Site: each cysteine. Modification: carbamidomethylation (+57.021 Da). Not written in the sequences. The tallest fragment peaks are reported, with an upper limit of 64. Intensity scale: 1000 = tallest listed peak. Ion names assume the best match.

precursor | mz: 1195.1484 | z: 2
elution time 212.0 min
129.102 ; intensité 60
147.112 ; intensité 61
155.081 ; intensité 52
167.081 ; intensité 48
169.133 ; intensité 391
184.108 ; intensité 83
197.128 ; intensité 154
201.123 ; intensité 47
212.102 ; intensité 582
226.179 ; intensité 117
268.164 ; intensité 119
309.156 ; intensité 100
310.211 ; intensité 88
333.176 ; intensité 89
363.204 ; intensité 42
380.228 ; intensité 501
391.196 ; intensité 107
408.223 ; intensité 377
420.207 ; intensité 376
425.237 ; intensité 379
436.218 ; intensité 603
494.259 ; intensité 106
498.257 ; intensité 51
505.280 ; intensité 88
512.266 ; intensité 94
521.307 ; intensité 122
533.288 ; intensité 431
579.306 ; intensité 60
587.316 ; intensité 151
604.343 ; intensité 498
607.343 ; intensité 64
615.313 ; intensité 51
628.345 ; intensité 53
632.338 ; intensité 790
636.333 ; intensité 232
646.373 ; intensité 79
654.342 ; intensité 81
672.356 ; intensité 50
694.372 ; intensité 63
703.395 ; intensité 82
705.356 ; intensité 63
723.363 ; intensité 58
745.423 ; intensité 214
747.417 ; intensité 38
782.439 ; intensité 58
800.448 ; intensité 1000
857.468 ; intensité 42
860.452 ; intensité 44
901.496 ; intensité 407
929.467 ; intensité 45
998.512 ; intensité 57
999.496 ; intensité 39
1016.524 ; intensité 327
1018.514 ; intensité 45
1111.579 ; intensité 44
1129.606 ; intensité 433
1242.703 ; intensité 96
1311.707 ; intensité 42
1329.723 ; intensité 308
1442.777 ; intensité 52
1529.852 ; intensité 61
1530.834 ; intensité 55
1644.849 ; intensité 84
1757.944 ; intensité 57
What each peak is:
147.112  y1
333.176  y3
420.207  y4
533.288  y5
646.373  y6
703.395  y7
800.448  y8
901.496  y9
1016.524  y10
1129.606  y11
1329.723  y13
1644.849  y16
1757.944  y17
436.218  b4
632.338  b6
745.423  b7
860.452  b8
129.102  y1-H2O
782.439  y8-H2O
998.512  y10-H2O
999.496  y10-NH3
1311.707  y13-H2O
615.313  b6-NH3
929.467  b9-H2O
197.128  a2
408.223  a4
604.343  a6
155.081  int(PG)
184.108  int(PN-CO)
201.123  int(SI)
212.102  int(PN)
268.164  int(PGI)
309.156  int(PNP)
310.211  int(PVL)
425.237  int(PVLD)
512.266  int(PVLDS)
521.307  int(PNPVL)
636.333  int(PNPVLD)
Peptide candidates:
- [-17.0265]-QLPNPVLDSISIIDTPGILSGEK (confidence 0.99)
Calculated monoisotopic mass: 2388.2788 Da; Error: +1.4 ppm; Share of listed intensity explained: 77%; Cleavages seen: 15 of 22; Taxon: Homo sapiens; Observed mass: 2388.282 Da; Residues the ladder does not order: Q1-N4, P5-V6, S9-I10, S11-I12, G21-E22

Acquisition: Derived from Homo sapiens. The sample: material: breast tumour tissue (FFPE) spiked with super-SILAC mix. Fragmentation was done with HCD.